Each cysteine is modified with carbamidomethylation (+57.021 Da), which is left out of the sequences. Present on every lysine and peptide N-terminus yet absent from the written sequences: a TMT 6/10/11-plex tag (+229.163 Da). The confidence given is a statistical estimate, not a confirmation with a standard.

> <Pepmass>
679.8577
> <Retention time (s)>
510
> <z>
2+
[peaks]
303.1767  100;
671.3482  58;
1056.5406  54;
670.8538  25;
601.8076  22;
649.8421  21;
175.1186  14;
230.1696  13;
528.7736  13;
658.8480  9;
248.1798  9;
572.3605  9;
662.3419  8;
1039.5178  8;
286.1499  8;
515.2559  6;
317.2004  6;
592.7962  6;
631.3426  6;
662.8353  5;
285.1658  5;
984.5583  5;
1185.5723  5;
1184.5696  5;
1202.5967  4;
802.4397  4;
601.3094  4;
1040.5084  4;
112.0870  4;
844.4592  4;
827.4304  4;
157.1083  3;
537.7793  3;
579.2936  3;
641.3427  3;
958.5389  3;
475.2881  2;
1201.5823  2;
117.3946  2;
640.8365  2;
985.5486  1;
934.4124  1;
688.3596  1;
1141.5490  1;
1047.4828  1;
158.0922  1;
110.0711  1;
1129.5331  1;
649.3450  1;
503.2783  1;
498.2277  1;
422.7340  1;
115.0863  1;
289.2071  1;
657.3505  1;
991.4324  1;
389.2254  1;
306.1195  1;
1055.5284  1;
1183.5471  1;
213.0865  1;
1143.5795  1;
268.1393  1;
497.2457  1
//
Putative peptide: SWQGRPDQR (near certain, 99%)
Modified residues: only the fixed ones; Calculated monoisotopic mass: 1357.7054 Da; Share of listed intensity explained: 57%; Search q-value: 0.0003; Protein: Glycine--tRNA ligase beta subunit (glyS, A0A3T1CIR9); Taxon: Qipengyuania flava
Fragment ions:
303.1767,y2+
1056.5406,b7+
670.8538,parent-H2O++
175.1186,y1+
230.1696,intact tag
528.7736,b7++
1039.5178,b7-NH3+
286.1499,y2-NH3+
515.2559,y4+
317.2004,b1+
631.3426,b3+
285.1658,y2-H2O+
112.0870,R-NH3 immonium
844.4592,b5+
827.4304,b5-NH3+
157.1083,y1-H2O+
475.2881,a2+
688.3596,b4+
158.0922,y1-NH3+
503.2783,b2+
498.2277,y4-NH3+
422.7340,b5++
289.2071,a1+
213.0865,int(PD)
497.2457,y4-H2O+

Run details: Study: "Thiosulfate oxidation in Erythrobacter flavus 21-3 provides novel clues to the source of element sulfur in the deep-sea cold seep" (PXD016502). Taxon: Qipengyuania flava. Sample details: strain: 21-3; genome: CP032228; material: cells; genotype: wild type; medium: 2216E marine broth in artificial seawater. Proteins were digested with trypsin. Mass spectrometer: Q Exactive Plus. Fragmentation method: HCD.